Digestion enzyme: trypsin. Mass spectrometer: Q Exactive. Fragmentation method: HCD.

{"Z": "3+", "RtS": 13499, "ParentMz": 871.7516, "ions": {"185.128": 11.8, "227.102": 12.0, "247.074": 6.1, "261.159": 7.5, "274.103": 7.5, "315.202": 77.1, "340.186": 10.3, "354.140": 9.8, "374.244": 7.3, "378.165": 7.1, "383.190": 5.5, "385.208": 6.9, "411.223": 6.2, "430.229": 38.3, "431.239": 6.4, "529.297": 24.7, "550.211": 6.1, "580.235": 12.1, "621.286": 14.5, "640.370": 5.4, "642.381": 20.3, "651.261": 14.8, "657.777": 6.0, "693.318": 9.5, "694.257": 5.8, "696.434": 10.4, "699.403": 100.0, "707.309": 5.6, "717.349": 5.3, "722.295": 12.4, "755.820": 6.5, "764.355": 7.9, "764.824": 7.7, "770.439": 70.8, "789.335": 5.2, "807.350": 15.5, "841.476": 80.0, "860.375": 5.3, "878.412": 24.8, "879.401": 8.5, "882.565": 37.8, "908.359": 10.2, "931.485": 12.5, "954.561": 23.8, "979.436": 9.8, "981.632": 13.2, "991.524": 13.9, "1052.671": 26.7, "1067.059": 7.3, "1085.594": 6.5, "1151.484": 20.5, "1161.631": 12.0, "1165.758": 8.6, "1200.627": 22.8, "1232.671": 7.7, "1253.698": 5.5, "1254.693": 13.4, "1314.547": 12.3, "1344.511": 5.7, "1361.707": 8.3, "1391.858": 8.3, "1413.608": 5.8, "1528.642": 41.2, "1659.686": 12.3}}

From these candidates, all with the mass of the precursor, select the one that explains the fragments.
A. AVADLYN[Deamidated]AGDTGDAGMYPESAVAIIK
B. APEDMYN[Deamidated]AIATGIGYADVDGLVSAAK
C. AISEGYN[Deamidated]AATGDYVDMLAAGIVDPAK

Answer: C
Totals of matched b and y ions: 0 for A, 0 for B and 19 for C.

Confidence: high, 95%
Fragment assignments: 315.202 [y3], 430.229 [y4], 529.297 [y5], 642.381 [y6], 699.403 [y7], 770.439 [y8], 841.476 [y9], 954.561 [y10], 1085.594 [y11], 1200.627 [y12], 185.128 [b2], 621.286 [b6], 807.350 [b8], 979.436 [b10], 1151.484 [b12], 1314.547 [b13], 1413.608 [b14], 1528.642 [b15], 1659.686 [b16], 383.190 [b4-H2O], 789.335 [b8-H2O], 860.375 [b9-H2O], 247.074 [int(DM)], 274.103 [int(SEG)], 378.165 [int(DYV)], 385.208 [int(GIVD)]